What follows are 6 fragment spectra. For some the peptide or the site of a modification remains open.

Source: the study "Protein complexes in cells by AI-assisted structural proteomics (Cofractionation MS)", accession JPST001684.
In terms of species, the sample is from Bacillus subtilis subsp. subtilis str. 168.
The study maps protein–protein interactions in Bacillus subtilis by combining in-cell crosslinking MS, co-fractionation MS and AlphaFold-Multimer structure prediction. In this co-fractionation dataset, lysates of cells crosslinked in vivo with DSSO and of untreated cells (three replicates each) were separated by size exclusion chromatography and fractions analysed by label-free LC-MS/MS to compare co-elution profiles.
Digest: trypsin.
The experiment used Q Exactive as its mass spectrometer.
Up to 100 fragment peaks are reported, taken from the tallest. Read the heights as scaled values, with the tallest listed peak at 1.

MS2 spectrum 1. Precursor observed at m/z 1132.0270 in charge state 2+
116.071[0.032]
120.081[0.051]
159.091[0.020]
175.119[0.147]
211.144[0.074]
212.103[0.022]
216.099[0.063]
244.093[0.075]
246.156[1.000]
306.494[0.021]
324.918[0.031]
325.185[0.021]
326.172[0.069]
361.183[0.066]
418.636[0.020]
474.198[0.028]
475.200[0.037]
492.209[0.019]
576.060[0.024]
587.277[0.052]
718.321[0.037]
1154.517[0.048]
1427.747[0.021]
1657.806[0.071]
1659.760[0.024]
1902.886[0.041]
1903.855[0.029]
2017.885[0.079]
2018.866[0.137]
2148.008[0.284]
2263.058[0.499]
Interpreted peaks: y1 (175.119), y2 (246.156), y3 (361.183), y5 (587.277), y6 (718.321), y19 (2148.008), b3 (326.172), b17 (1902.886), b18 (2017.885), b15-NH3 (1659.760), precursor (2263.058), PI internal (211.144), NP internal (212.103), immonium F (120.081)
Putative peptide: DPIIFAMANPNPEIMPEDAR and a sodium ion in place of a proton (+21.982 Da), position not fixed by the fragments
Probability correct: 0.40
Could also be: another sequence or form (0.60)

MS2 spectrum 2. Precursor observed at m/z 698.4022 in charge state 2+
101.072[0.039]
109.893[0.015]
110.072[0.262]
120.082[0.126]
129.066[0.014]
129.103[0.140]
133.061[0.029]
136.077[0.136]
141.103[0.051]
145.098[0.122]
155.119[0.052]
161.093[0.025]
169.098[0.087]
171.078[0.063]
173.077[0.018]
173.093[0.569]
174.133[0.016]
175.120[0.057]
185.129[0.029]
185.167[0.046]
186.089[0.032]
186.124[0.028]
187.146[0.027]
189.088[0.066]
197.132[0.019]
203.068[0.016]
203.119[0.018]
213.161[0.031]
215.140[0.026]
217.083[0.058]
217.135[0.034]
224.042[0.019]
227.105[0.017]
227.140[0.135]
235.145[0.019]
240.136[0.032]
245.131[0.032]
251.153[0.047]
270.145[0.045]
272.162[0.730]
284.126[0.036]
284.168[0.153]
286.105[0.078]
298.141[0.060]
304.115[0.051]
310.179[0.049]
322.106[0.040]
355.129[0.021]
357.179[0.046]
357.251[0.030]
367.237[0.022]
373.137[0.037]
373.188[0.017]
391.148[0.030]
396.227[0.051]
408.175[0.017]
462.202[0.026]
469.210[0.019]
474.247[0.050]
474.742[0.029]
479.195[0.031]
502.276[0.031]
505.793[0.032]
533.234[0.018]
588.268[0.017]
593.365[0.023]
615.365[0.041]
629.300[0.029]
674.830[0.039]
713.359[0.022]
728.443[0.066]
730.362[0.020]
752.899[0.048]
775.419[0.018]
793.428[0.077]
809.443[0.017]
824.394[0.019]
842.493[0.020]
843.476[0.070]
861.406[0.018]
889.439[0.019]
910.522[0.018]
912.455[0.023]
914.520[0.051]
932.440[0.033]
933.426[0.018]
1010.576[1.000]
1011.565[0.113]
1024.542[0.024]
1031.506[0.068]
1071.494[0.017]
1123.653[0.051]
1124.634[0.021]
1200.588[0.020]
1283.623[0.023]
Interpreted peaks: y1 (175.120), y4 (502.276), y5 (615.365), y6 (728.443), y7 (843.476), y8 (914.520), y9 (1011.565), b2 (173.093), b3 (272.162), b4-H2O (367.237), a2 (145.098), PAN[Deamidated] internal (284.126), immonium Q (101.072)
Putative peptide: TAVLPAN[Deamidated]LIQAQR
Probability correct: 0.95

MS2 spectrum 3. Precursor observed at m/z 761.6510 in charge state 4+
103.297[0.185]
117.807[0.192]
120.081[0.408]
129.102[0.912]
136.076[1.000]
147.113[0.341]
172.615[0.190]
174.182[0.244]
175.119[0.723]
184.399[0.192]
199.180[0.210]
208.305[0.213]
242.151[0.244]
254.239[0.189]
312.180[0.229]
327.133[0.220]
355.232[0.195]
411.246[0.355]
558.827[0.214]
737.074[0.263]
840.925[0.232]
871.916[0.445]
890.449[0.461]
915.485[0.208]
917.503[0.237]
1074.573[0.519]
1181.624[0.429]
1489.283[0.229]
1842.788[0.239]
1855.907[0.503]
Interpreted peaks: y1 (175.119), y2 (312.180), y3 (411.246), y10 (1181.624), y15^2 (871.916), y16 (1855.907), b7 (890.449), b9 (1074.573), LQ internal (242.151), AILG internal (355.232), immonium Y (136.076)
Putative peptide: YKELQDIIAILGM[Oxidation]DELGEEDKLVVHR selected as M+1
Probability correct: 0.90

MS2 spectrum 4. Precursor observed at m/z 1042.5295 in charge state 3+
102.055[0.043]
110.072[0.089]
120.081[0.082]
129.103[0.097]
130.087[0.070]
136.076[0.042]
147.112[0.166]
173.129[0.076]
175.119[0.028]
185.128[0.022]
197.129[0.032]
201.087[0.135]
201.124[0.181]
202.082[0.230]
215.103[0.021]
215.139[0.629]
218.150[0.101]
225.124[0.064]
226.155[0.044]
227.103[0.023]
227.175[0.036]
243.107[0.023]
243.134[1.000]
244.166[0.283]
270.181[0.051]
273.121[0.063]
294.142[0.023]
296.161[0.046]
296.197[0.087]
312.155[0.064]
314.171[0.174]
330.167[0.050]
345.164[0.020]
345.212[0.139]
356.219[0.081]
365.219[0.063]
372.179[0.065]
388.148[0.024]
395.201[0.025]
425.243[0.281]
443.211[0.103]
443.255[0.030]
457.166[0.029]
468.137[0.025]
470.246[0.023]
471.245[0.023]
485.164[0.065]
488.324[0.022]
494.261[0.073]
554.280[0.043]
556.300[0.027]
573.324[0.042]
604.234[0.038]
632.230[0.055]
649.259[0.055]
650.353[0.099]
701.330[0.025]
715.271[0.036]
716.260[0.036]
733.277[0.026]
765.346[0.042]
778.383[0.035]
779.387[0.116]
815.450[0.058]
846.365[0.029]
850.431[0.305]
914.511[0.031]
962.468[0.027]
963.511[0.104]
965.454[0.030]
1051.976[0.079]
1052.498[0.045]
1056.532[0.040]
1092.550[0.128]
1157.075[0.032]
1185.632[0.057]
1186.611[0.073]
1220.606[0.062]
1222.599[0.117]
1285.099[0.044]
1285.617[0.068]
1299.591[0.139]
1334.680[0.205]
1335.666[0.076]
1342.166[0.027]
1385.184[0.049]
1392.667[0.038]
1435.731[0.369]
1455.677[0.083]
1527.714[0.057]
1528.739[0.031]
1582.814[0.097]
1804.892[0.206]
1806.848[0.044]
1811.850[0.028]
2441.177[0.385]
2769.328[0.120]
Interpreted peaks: y1 (147.112), y2 (244.166), y3 (345.212), y5 (573.324), y7 (815.450), y8 (914.511), y11 (1185.632), y16 (1804.892), y19^2 (1056.532), y22^2 (1220.606), y25 (2769.328), y25^2 (1385.184), b2 (243.134), b3 (356.219), b4 (443.255), y1-H2O (129.103), y1-NH3 (130.087), y2-H2O (226.155), y5-NH3 (556.300), y17-H2O^2 (962.468), b2-H2O (225.124), b4-H2O (425.243), a2 (215.139), EIS-H2O internal (312.155), DVV internal (314.171), EIS internal (330.167), IEE internal (372.179), IEEA internal (443.211), VEIE internal (471.245), immonium E (102.055), immonium H (110.072), immonium Y (136.076)
Putative peptide: LEISIEEAQGIHPEYMVGDVVEIEVTPK selected as M+1
Probability correct: 0.90

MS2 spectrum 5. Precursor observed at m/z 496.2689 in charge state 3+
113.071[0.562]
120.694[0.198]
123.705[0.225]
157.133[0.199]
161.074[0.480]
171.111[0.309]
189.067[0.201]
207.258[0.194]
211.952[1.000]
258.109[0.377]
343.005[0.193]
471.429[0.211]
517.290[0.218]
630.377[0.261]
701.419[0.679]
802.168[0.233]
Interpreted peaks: y4 (517.290), y5 (630.377), y6 (701.419), b2 (189.067), a2 (161.074)
Putative peptide: GMEQAVAVAIE[Methyl]NLK
Probability correct: 0.40
Could also be: another sequence or form (0.60)

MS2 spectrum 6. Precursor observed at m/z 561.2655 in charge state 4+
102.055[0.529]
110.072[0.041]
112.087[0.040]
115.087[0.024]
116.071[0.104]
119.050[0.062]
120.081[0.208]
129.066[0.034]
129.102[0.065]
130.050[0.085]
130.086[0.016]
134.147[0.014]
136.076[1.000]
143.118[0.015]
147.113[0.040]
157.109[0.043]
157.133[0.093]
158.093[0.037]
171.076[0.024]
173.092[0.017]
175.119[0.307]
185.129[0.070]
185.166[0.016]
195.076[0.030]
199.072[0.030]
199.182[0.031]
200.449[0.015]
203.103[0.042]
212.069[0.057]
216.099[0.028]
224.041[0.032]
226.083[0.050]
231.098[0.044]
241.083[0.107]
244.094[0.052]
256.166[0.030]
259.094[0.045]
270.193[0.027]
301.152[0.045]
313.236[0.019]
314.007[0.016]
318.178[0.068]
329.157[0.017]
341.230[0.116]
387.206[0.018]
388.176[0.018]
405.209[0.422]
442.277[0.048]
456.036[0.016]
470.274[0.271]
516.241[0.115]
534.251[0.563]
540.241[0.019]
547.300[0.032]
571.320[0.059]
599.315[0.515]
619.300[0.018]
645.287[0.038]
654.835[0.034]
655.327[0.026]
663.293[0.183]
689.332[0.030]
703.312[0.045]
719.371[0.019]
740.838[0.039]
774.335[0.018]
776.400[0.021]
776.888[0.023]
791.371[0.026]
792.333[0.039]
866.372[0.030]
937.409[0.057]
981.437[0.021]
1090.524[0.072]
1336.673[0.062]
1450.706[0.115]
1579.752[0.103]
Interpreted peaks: y1 (175.119), y2 (318.178), y3 (405.209), y4 (534.251), y5 (663.293), y6 (792.333), y12^2 (740.838), b2 (270.193), b3 (341.230), b4 (470.274), b5 (599.315), b9 (1090.524), b10^2 (619.300), b11 (1336.673), b12 (1450.706), b13 (1579.752), y1-H2O (157.109), y1-NH3 (158.093), y2-NH3 (301.152), y4-H2O (516.241), y5-H2O (645.287), y6-H2O (774.335), a3 (313.236), a4 (442.277), a5 (571.320), LA-CO internal (157.133), LA internal (185.129), SE[Methyl]-CO internal (203.103), NE-CO internal (216.099), NE-H2O internal (226.083), SE[Methyl] internal (231.098), EE-H2O internal (241.083), NE internal (244.094), EE internal (259.094), GDR internal (329.157), immonium E (102.055), immonium R-NH3 (112.087), immonium F (120.081), immonium Y (136.076)
Putative peptide: RLAEEYGDRFVNEEESE[Methyl]R
Probability correct: 0.90